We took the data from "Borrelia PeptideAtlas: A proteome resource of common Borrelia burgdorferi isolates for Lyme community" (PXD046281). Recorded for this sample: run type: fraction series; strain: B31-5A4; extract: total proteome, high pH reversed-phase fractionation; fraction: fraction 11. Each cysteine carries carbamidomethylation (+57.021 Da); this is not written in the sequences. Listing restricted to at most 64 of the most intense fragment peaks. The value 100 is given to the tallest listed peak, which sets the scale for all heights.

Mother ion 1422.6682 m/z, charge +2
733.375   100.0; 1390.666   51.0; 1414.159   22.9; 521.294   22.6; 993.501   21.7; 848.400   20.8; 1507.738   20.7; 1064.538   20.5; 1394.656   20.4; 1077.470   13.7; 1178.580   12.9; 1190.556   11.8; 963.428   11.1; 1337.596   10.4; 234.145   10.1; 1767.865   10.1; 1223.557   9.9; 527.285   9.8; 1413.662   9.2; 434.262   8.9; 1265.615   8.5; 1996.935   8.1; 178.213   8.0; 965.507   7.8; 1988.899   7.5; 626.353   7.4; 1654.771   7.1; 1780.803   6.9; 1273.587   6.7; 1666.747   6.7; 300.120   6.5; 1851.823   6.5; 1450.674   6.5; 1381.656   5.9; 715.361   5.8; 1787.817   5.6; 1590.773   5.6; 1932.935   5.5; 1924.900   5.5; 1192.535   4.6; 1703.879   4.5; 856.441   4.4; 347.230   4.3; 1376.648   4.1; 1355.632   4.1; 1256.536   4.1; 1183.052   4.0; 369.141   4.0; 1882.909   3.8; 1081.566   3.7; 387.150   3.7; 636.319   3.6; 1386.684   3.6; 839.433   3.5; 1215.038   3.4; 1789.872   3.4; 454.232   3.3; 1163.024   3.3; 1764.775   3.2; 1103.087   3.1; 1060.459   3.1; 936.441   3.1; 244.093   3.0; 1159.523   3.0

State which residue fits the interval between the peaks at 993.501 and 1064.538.
Observed difference: 71.037. Matching residue: alanine (A). Residue mass: 71.037.

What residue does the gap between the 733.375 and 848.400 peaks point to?
The observed gap, 115.025, agrees with the residue mass of aspartate (D), 115.027.

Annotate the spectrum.
234.145 → y2 +SK
347.230 → y3 +I
434.262 → y4 +S
521.294 → y5 +S
636.319 → y6 +D
733.375 → y7 +P
848.400 → y8 +D
963.428 → y9 +D
1077.470 → y10 +N
1190.556 → y11 +L
1337.596 → y12 +M(ox)
1450.674 → y13 +L
1666.747 → y15 +SE
1780.803 → y16 +N
1851.823 → y17 +A
1988.899 → y18 +H
1159.523 → y21²⁺ +VTE
1223.557 → y22²⁺ +Q
527.285 → b5
626.353 → b6 +V
856.441 → b8 +TE
993.501 → b9 +H
1064.538 → b10 +A
1178.580 → b11 +N
1265.615 → b12 +S
1394.656 → b13 +E
1507.738 → b14 +L
1654.771 → b15 +M(ox)
1767.865 → b16 +L
1996.935 → b18 +ND
715.361 → y7-H2O
1273.587 → y12-CH4SO
1386.684 → y13-CH4SO
1787.817 → y17-CH4SO
1924.900 → y18-CH4SO
1215.038 → y22-NH3²⁺
1376.648 → b13-H2O
1590.773 → b15-CH4SO
1703.879 → b16-CH4SO
1932.935 → b18-CH4SO
965.507 → a9
1390.666 → precursor-CH4SO²⁺
1413.662 → precursor-H2O²⁺
1414.159 → precursor-NH3²⁺
244.093 → int DQ
300.120 → int PDS
387.150 → int PDSS

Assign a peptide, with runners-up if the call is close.
VALDQVTEHANSELM(ox)LNDDPDSSISK, probability 0.99

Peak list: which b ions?
b5, b6, b8, b9, b10, b11, b12, b13, b14, b15, b16 and b18.

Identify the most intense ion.
That peak, m/z 733.375, is y7: the last 7 residues (PDSSISK), charge 1+.

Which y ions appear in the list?
y2, y3, y4, y5, y6, y7, y8, y9, y10, y11, y12, y13, y15, y16, y17, y18, y21 and y22.

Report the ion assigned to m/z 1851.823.
m/z 1851.823 is y17: the last 17 residues (ANSELMLNDDPDSSISK), charge 1+.